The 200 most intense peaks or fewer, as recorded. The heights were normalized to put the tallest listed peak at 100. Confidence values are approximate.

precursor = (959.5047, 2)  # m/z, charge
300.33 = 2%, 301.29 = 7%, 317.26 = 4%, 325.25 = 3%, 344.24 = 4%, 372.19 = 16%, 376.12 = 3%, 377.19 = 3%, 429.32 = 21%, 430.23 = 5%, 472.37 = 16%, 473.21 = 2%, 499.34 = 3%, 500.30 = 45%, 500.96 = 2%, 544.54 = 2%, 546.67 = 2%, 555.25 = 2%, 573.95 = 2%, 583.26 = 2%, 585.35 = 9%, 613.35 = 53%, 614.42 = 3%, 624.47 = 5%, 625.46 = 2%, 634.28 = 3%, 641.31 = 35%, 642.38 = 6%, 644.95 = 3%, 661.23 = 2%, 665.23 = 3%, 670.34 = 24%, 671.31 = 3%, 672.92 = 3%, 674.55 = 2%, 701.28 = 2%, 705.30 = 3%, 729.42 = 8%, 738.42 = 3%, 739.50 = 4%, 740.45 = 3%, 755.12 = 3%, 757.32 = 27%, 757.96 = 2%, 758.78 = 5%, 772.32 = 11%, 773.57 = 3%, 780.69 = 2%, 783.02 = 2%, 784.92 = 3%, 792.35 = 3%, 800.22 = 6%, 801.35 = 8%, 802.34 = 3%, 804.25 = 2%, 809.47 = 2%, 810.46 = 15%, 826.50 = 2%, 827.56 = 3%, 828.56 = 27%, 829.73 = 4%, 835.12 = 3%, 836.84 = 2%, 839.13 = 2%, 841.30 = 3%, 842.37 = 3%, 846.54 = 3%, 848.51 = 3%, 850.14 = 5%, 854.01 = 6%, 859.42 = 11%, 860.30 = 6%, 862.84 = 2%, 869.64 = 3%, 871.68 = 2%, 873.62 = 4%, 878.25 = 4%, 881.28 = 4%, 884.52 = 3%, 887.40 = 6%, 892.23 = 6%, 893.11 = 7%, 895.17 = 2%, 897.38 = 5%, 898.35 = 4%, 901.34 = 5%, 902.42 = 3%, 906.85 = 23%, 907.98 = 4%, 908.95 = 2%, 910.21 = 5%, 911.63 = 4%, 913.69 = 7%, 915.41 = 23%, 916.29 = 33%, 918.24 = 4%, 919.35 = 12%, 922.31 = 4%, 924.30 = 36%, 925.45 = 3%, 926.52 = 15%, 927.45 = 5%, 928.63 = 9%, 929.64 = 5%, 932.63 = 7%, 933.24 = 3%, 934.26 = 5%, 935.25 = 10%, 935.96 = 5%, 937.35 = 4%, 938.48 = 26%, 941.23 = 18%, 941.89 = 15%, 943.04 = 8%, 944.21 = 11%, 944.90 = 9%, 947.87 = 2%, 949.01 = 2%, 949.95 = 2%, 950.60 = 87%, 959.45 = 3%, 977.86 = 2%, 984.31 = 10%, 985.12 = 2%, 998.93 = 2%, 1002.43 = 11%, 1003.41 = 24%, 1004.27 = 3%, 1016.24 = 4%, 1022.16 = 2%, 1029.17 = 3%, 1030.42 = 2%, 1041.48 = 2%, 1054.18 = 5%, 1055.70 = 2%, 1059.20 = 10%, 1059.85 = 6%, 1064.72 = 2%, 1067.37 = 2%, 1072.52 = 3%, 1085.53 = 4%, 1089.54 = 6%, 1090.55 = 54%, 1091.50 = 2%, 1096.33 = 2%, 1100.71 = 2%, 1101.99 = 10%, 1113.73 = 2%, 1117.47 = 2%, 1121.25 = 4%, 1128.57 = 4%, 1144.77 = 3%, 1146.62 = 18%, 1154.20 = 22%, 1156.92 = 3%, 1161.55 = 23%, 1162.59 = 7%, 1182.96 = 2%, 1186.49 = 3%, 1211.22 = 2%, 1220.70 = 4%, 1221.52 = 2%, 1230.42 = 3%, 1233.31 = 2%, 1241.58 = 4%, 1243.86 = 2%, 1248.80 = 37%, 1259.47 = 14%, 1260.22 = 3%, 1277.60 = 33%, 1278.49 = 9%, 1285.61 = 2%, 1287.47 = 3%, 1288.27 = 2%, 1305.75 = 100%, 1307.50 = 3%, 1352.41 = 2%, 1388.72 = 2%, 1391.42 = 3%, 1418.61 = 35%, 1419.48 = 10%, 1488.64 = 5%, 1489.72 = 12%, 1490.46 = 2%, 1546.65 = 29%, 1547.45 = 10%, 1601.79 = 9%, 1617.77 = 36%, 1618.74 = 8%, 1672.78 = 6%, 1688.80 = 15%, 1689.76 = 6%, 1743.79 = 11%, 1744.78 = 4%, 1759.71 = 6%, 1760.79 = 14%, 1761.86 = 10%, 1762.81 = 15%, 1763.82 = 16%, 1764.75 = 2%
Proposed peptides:
1) [TMT6plex]-AAGALGSASSGSMPNLAAR, firm, 99%
Modifications: a TMT 6/10/11-plex tag on the N-terminus; Monoisotopic mass: 1916.9941 Da; Precursor mass error: +0.4 ppm; Share of listed intensity explained: 58%; Observed mass: 1916.995 Da
Peak identities: 301.29: b1, 317.26: y3, 344.24: a2, 372.19: b2, 429.32: b3, 472.37: a4, 500.30: b4, 585.35: a5, 613.35: b5, 614.42: b5 13C, 641.31: y6, 670.34: b6, 671.31: b6 13C, 729.42: a7, 739.50: b7-H2O, 757.32: b7, 772.32: y7, 810.46: b8-H2O, 828.56: b8, 829.73: b8 13C, 859.42: y8, 860.30: y8 13C, 897.38: b9-H2O, 915.41: b9, 916.29: y9, 950.60: prec-H2O 2+, 1002.43: b10, 1003.41: y10, 1004.27: y10 13C, 1072.52: y11-H2O, 1090.55: y11, 1091.50: y11 13C, 1128.57: b12-H2O, 1146.62: b12, 1161.55: y12, 1162.59: y12 13C, 1248.80: y13, 1259.47: b13-H2O, 1277.60: b13, 1278.49: b13 13C, 1305.75: y14, 1418.61: y15, 1419.48: y15 13C, 1488.64: b15, 1489.72: y16, 1546.65: y17, 1601.79: b16, 1617.77: y18, 1618.74: y18 13C, 1672.78: b17, 1743.79: b18, 1744.78: b18 13C

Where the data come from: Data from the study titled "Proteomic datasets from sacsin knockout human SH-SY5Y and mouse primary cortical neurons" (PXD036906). Species sampled: Mus musculus. The peptides result from digestion with trypsin. Peptides were fragmented with CID. Fragment masses are of low resolution, good to about 0.5 m/z.